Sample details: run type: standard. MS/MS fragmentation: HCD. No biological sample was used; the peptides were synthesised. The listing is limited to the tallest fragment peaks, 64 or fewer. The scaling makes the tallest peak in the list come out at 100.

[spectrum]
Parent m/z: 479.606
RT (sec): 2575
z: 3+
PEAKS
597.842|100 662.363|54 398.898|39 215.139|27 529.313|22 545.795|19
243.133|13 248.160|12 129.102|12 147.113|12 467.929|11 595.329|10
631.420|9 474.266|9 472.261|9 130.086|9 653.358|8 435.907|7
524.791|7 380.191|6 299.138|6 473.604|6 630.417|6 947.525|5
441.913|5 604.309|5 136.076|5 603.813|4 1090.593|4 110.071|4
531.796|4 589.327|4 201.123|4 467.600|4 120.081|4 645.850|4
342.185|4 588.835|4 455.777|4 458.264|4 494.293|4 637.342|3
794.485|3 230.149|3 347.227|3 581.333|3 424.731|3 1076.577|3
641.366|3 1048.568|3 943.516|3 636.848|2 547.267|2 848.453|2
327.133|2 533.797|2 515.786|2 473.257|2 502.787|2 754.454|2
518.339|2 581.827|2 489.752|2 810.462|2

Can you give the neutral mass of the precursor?
Neutral mass = 3 × (m/z − 1.00728) = 1435.796 Da.

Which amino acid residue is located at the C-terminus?
Lysine, K.

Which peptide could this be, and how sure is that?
{"LEHFRLFFVTK": "99%"}

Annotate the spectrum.
- y1, 147.113
- y2, 248.160
- y3, 347.227
- y4, 494.293
- y5, 641.366
- y6, 754.454
- y7(2+), 455.777
- y8(2+), 529.313
- y9(2+), 597.842
- y9(3+), 398.898
- y10(2+), 662.363
- y10(3+), 441.913
- b2, 243.133
- b3, 380.191
- b5(2+), 342.185
- b7, 943.516
- b7(2+), 472.261
- b8, 1090.593
- b8(2+), 545.795
- b9(2+), 595.329
- b10(2+), 645.850
- y1-H2O, 129.102
- y1-NH3, 130.086
- y2-H2O, 230.149
- y9-H2O(2+), 588.835
- y9-NH3(2+), 589.327
- y10-H2O(2+), 653.358
- b10-H2O(2+), 636.848
- b10-NH3(2+), 637.342
- a2, 215.139
- parent-H2O(3+), 473.604
- int VT, 201.123
- imm(H), 110.071
- imm(F), 120.081